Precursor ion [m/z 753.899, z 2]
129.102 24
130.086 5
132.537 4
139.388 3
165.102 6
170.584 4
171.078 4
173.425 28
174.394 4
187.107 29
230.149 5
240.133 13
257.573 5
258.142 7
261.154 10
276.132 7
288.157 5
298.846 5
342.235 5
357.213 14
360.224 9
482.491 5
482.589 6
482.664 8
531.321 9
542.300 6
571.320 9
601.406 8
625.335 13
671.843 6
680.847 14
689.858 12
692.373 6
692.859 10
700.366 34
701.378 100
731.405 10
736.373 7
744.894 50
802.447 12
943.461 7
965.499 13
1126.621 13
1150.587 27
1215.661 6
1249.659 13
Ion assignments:
531.321 y_4
731.405 y_6 +AE
802.447 y_7 +A
965.499 y_8 +Y
1150.587 y_10 +GQ
1249.659 y_11 +V
625.335 y_11²⁺
258.142 b_2 +EK
357.213 b_3 +V
542.300 b_5 +GQ
680.847 b_12²⁺
129.102 y_1-H2O
130.086 y_1-NH3
240.133 b_2-H2O
671.843 b_12-H2O²⁺
230.149 a_2
744.894 p-H2O²⁺
Proposed sequence: EKVGQYAAEIRDK
Reliability: confident
Modified residues: none
Molecular formula: C65H107N19O22
Calculated monoisotopic mass: 1505.7838 Da
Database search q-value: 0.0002

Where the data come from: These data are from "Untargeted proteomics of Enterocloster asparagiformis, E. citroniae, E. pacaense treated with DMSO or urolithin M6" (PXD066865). The sample: material: cell lysate; treatment: vehicle (DMSO); time: 4 h. Enzyme: trypsin. Mass spectrometer: Orbitrap Fusion.